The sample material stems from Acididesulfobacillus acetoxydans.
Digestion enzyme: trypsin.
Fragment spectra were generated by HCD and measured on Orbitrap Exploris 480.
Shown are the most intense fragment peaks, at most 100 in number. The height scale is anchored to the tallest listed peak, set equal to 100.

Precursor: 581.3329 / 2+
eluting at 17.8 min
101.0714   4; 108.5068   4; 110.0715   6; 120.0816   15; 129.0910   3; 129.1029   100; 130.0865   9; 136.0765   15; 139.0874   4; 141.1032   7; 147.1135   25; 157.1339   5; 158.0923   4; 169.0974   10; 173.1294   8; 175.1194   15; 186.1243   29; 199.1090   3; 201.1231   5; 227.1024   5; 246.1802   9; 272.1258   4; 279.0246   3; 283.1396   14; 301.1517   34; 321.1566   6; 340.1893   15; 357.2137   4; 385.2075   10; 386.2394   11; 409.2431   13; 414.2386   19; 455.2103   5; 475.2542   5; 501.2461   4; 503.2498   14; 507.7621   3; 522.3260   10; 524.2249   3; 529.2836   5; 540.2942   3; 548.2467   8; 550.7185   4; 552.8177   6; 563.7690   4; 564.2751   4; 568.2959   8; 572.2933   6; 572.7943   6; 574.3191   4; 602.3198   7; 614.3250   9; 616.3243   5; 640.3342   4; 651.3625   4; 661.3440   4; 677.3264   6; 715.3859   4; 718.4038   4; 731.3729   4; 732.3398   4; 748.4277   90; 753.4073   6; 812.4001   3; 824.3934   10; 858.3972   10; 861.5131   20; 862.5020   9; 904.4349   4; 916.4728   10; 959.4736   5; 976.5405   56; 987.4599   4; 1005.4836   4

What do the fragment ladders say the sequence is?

Given a precursor m/z of 581.3329 and a charge of 2+, the neutral mass equals 1160.651 Da.

y ladder, starting at 19.018 for water plus a proton, read from the C-terminus:
y1 147.1135: +128.0957 = K
y2 246.1802: +99.0667 = V
y3 409.2431: +163.0629 = Y
y4 522.3260: +113.0829 = L/I
y5 651.3625: +129.0365 = E
y6 748.4277: +97.0652 = P
y7 861.5131: +113.0854 = L/I
y8 976.5405: +115.0274 = D
Step from the final y ion to the whole peptide (MH+): 185.12 = possibly G + K (order not shown)

b series | from N-terminus | start H+ (1.007):
b2 186.1243: +185.1170 = possibly G + K (order not shown)
b3 301.1517: +115.0274 = D
b4 414.2386: +113.0869 = L/I
b6 640.3342: +226.0956 = possibly E + P (order not shown)
b7 753.4073: +113.0731 = L/I
b8 916.4728: +163.0655 = Y
Final b -> MH+ less water: 227.18 = possibly K + V (order not shown)

From these steps alone: (185.1170 Da)DLPELYVK. Mass does not tell L from I, so L stands for either.

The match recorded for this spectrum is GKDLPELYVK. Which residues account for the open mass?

GK accounts for the 185.1170 gap (calc. 185.116).
Its calculated mass is 1160.644 Da, and the precursor gives 1160.651.

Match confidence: secure, 99%
Matched peaks: 129.1029 [y1-H2O]; 130.0865 [y1-NH3]; 136.0765 [imm. Y]; 147.1135 [y1]; 169.0974 [b2-NH3]; 186.1243 [b2]; 199.1090 [PE-CO internal]; 227.1024 [PE internal]; 246.1802 [y2]; 283.1396 [b3-H2O]; 301.1517 [b3]; 340.1893 [LPE internal]; 357.2137 [KDL internal]; 386.2394 [a4]; 409.2431 [y3]; 414.2386 [b4]; 503.2498 [PELY internal]; 522.3260 [y4]; 552.8177 [y9²⁺]; 602.3198 [PELYV internal]; 640.3342 [b6]; 651.3625 [y5]; 748.4277 [y6]; 753.4073 [b7]; 861.5131 [y7]; 916.4728 [b8]; 976.5405 [y8]